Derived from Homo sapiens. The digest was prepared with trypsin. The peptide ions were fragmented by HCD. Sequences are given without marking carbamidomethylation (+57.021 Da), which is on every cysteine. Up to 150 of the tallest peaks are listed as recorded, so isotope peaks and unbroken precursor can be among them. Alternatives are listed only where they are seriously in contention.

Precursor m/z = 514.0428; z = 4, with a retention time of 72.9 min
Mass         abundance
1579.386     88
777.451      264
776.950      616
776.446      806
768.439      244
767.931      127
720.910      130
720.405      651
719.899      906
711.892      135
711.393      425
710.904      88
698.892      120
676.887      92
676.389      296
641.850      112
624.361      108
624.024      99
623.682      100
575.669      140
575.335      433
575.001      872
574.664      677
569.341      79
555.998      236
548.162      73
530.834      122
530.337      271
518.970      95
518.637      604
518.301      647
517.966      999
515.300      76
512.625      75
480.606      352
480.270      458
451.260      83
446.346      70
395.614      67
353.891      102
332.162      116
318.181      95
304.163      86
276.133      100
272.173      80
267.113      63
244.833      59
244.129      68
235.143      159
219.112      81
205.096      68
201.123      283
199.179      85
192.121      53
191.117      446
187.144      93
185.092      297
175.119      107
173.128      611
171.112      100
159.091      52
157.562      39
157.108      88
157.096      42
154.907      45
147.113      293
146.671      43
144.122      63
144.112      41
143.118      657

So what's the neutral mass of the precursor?
2052.142 Da, found by subtracting 1.00728 from the m/z and multiplying the difference by 4.

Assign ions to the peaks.
175.119: y1 +R | 272.173: y2 +P | 530.337: y8++ | 353.891: y8+++ | 676.389: y10++ +YE | 451.260: y10+++ | 719.899: y11++ +S | 480.270: y11+++ | 776.446: y12++ +L | 517.966: y12+++ | 574.664: y14+++ +GI | 623.682: y15+++ +F | 185.092: b2 +(ac)-AA | 332.162: b3 +F | 157.108: y1-H2O | 710.904: y11-H2O++ | 711.393: y11-NH3++ | 767.931: y12-NH3++ | 157.096: a2 | 304.163: a3 | 143.118: int(GI-CO) | 171.112: int(GI) | 173.128: int(LS-CO) | 191.117: int(AF-CO) | 201.123: int(LS) | 205.096: int(FG) | 219.112: int(AF) | 276.133: int(AFG) | 318.181: int(FGI) | 144.122: int(GI-CO) iso1 | 192.121: int(AF-CO) iso1 | 480.606: y11+++ iso1 | 518.301: y12+++ iso1 | 518.637: y12+++ iso2 | 518.970: y12+++ iso3 | 530.834: y8++ iso1 | 575.001: y14+++ iso1 | 575.335: y14+++ iso2 | 575.669: y14+++ iso3 | 676.887: y10++ iso1 | 711.892: y11-NH3++ iso1 | 720.405: y11++ iso1 | 720.910: y11++ iso2 | 776.950: y12++ iso1 | 777.451: y12++ iso2

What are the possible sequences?
(ac)-AAFGILSYEHRPLKRPR
Assignment confidence: very strong, 99%
Close rivals: n/a

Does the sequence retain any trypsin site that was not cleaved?
The peptide has 1, after K14.

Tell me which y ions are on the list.
y1, y2, y8, y10, y11, y12, y14 and y15.

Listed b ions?
b2 and b3.

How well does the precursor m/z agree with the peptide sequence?
The error is +1.9 ppm relative to the theoretical m/z of 514.0418.